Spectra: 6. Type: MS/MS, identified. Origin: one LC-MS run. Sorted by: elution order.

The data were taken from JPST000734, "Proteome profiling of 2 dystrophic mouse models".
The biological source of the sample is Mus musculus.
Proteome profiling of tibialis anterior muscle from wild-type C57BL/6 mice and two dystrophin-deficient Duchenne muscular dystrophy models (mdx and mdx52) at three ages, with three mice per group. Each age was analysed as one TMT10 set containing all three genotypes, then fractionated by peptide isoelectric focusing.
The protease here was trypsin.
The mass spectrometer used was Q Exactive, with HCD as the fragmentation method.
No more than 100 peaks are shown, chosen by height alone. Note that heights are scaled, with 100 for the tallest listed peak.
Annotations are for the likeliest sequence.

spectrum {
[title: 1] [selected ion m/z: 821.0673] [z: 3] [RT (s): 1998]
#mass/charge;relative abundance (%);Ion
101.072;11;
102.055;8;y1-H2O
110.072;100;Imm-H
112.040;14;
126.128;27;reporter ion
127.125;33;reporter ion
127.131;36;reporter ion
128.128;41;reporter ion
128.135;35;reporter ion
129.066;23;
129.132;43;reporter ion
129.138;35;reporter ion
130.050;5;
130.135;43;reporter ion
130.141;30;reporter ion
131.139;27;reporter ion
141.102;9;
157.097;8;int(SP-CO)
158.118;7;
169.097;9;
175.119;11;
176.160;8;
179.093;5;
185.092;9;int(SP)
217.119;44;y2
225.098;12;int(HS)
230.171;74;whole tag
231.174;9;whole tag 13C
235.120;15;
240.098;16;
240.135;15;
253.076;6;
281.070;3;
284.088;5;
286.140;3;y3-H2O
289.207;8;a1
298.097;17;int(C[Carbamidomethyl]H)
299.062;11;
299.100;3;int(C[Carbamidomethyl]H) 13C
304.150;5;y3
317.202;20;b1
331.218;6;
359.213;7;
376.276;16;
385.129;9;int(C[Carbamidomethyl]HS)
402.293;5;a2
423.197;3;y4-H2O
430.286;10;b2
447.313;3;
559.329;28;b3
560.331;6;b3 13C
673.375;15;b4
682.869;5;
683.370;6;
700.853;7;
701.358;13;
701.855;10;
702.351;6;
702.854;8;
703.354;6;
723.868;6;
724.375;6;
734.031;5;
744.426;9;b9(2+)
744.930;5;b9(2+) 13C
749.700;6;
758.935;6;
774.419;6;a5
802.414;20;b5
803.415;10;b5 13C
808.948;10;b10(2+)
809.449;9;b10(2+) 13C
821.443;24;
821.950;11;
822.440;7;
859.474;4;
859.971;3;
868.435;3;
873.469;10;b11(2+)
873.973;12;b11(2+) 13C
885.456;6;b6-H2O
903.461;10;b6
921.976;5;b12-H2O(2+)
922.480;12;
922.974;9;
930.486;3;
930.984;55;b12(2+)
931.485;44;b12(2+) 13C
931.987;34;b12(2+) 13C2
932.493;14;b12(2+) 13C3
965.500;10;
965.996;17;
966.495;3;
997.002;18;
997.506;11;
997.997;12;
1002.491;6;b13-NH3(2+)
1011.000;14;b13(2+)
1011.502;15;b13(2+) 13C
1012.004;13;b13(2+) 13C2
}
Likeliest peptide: [TMT6plex]-SLENETLNK[TMT6plex]EEDC[Carbamidomethyl]HSPT - very high

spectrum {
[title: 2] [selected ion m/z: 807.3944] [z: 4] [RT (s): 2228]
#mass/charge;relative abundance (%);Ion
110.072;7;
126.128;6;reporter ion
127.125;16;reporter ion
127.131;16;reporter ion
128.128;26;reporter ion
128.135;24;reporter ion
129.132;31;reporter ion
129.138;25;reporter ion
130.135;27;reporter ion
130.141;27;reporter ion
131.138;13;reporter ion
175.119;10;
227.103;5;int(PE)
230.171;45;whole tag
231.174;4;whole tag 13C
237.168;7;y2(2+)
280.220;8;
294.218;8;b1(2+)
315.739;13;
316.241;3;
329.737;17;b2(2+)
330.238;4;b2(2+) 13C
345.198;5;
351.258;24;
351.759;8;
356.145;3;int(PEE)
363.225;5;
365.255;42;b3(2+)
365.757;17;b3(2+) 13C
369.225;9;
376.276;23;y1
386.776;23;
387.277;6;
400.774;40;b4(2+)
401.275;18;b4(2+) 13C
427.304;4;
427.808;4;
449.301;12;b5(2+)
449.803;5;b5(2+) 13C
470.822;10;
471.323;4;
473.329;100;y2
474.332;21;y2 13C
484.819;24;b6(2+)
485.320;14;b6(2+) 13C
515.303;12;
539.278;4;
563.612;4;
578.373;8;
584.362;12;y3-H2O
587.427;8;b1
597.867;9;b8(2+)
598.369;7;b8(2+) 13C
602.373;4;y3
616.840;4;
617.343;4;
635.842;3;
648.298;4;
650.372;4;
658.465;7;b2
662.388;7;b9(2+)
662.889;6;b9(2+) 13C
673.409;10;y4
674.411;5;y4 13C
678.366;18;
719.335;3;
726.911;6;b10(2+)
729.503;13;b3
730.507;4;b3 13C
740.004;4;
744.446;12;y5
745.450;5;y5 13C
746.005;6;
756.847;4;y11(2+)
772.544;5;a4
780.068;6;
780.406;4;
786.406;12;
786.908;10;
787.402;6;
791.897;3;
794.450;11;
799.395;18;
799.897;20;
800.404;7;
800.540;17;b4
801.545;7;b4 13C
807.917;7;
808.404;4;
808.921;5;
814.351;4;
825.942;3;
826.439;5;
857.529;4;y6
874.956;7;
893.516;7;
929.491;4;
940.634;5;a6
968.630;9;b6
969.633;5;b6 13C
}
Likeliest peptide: [TMT6plex]-K[TMT6plex]AAAPAPEEEM[Oxidation]DEC[Carbamidomethyl]EQALAAEPK[TMT6plex] and a calcium ion in place of two protons (+37.947 Da), position not fixed by the fragments - high

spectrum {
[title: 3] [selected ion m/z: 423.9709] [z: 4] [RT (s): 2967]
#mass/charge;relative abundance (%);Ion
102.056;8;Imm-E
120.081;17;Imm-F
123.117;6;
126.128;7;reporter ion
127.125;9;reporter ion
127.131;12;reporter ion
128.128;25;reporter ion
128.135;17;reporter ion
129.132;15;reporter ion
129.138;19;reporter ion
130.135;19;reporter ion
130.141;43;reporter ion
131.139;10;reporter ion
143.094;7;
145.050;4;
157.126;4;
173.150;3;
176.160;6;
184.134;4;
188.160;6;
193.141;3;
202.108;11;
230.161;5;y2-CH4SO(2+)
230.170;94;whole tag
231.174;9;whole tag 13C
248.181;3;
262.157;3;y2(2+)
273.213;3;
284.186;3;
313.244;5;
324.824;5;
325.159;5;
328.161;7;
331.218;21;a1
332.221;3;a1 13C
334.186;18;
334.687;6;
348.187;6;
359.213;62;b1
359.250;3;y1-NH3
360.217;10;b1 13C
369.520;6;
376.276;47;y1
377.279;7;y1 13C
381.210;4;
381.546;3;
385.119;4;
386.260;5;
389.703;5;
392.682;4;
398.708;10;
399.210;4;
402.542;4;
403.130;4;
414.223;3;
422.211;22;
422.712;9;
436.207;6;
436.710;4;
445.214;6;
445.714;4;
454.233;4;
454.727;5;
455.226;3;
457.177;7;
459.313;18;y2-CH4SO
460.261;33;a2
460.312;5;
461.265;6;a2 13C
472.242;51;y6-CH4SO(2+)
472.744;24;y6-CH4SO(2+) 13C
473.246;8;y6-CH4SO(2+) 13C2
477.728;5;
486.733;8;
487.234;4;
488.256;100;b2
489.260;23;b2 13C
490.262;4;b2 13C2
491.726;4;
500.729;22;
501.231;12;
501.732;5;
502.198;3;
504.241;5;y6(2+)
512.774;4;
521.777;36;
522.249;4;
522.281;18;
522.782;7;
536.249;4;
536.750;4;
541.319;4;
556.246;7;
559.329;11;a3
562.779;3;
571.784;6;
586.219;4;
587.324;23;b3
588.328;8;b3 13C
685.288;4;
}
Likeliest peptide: [TMT6plex]-EEVVFEAVM[Oxidation]K[TMT6plex] with a calcium ion in place of two protons (+37.947 Da) (unlocalised) - high

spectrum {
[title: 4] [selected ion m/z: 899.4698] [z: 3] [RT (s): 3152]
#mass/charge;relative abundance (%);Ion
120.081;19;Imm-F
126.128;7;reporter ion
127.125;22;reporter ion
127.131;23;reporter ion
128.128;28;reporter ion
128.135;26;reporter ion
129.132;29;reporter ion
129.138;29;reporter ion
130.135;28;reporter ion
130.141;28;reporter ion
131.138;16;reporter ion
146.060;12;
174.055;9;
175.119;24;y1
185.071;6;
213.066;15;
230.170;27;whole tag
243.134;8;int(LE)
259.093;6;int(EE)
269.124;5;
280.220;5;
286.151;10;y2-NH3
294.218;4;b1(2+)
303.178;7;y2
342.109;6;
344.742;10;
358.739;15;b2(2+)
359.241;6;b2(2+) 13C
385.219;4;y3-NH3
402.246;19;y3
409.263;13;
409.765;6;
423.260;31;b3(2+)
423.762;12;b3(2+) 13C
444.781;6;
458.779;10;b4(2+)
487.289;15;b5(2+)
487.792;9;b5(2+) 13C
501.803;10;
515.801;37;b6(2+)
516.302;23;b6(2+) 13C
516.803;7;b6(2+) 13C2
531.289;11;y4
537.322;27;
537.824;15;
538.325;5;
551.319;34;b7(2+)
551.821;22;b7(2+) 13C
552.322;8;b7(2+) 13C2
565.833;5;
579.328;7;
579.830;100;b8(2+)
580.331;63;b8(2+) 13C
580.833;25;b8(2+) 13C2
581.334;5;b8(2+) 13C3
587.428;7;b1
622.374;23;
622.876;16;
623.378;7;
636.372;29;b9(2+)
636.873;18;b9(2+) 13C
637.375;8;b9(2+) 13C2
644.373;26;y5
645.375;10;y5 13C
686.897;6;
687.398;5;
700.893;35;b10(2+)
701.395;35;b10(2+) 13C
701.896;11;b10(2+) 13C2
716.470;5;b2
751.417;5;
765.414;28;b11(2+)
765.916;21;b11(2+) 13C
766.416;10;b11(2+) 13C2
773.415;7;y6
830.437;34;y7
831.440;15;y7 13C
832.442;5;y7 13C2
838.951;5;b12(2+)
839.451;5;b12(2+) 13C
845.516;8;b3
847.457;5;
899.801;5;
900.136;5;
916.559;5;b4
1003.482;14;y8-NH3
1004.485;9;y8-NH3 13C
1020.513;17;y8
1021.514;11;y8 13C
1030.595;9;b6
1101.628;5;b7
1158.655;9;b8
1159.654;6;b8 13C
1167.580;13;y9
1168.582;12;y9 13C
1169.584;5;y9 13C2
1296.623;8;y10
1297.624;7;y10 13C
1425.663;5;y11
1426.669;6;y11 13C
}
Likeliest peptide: [TMT6plex]-K[TMT6plex]EEAGGAGLEEFW[Trp->Kynurenin]GELEVQR - high

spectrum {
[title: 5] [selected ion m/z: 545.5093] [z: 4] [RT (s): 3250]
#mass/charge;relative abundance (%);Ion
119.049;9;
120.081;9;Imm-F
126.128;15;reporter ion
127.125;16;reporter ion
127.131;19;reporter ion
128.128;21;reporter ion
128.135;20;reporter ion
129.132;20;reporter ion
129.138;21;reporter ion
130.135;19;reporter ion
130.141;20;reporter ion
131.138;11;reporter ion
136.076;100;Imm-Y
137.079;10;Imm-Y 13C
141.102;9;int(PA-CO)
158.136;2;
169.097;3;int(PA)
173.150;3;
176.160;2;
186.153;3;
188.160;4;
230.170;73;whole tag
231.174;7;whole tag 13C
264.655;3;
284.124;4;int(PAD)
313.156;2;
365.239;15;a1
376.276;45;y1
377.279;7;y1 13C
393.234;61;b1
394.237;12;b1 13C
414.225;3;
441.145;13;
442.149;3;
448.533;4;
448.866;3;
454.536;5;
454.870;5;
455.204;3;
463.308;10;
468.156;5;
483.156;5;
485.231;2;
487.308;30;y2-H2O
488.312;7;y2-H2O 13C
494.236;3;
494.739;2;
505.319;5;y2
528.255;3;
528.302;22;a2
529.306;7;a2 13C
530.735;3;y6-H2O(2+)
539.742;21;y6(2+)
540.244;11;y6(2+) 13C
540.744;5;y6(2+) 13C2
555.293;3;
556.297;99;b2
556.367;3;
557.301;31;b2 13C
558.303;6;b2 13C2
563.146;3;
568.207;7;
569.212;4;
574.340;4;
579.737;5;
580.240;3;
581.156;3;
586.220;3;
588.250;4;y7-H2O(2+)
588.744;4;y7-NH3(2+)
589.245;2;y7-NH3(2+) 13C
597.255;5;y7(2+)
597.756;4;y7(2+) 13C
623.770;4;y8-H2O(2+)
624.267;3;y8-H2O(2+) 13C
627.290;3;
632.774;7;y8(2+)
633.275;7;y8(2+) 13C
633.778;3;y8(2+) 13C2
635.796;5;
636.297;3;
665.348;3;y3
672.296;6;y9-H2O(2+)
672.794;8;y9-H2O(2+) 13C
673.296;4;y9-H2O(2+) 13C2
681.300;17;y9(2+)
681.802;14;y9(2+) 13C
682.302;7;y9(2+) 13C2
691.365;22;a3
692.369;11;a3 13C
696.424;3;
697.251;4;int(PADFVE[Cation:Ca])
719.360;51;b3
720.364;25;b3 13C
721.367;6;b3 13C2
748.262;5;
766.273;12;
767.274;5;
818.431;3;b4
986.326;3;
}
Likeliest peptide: [TMT6plex]-YYYVPADFVEC[Carbamidomethyl]EK[TMT6plex], carrying a calcium ion in place of two protons (+37.947 Da) at an undetermined site - high

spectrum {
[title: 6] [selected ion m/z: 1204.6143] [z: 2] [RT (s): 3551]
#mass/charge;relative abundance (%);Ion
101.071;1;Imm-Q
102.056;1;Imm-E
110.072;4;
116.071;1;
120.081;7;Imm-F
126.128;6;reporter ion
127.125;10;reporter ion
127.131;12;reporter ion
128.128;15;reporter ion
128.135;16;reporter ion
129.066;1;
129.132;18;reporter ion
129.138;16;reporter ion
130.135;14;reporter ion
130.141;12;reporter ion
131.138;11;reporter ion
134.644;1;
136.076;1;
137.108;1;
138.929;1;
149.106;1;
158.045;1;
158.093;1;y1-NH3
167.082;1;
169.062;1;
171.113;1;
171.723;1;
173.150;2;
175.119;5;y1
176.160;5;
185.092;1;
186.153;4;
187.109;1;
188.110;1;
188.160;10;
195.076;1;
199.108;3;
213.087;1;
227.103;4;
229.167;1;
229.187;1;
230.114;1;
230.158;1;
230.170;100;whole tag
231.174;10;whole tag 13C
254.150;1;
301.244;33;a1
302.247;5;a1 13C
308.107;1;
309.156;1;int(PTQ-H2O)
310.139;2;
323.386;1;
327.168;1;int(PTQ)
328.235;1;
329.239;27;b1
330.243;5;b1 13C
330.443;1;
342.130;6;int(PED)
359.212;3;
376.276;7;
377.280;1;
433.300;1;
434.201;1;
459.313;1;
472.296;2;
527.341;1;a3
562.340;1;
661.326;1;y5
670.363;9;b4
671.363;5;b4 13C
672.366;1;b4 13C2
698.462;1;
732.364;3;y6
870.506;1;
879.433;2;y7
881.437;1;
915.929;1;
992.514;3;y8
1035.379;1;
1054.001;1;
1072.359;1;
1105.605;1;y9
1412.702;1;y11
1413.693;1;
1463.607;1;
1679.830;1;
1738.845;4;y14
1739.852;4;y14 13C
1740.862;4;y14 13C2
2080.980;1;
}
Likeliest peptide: [TMT6plex]-VPEDPTQC[Carbamidomethyl]FLLFANQTE[Methyl]R - high